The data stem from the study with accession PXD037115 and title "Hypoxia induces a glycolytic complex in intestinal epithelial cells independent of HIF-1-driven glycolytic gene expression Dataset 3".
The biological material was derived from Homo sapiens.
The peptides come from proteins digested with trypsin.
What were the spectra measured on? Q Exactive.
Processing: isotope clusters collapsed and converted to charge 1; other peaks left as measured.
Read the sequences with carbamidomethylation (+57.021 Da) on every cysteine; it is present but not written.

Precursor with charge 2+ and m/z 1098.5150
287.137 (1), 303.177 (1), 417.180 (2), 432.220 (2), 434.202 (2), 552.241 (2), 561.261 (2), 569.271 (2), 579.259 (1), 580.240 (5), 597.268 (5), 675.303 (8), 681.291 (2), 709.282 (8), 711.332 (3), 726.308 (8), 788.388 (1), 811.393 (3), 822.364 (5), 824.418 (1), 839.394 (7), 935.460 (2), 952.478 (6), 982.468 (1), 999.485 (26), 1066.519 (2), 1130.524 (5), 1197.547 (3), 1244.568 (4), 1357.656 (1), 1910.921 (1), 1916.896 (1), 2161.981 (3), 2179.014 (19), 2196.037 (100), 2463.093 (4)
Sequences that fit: {"QSAFYEILNMPNLNEEQR": "99%"}
Modified residues: none
Formula: C95H146N26O32S
Monoisotopic mass: 2195.0317 Da
Error: -7.4 ppm
Matched intensity: 85%
Bonds covered: 13 of 17
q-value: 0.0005
Organism: Staphylococcus aureus
Precursor neutral mass: 2195.015 Da
Order not shown by the fragments: Q1-A3, P11-N12, Q17-R18
Fragment matches: 287.137 -> b3; 303.177 -> y2; 417.180 -> b4-NH3; 432.220 -> y3; 434.202 -> b4; 561.261 -> y4; 569.271 -> a5; 579.259 -> b5-H2O; 580.240 -> b5-NH3; 597.268 -> b5; 675.303 -> y5; 709.282 -> b6-NH3; 726.308 -> b6; 788.388 -> y6; 811.393 -> a7; 822.364 -> b7-NH3; 839.394 -> b7; 935.460 -> b8-NH3; 952.478 -> b8; 982.468 -> y8-NH3; 999.485 -> y8; 1066.519 -> b9; 1130.524 -> y9; 1197.547 -> b10; 1244.568 -> y10; 1357.656 -> y11; 2196.037 -> p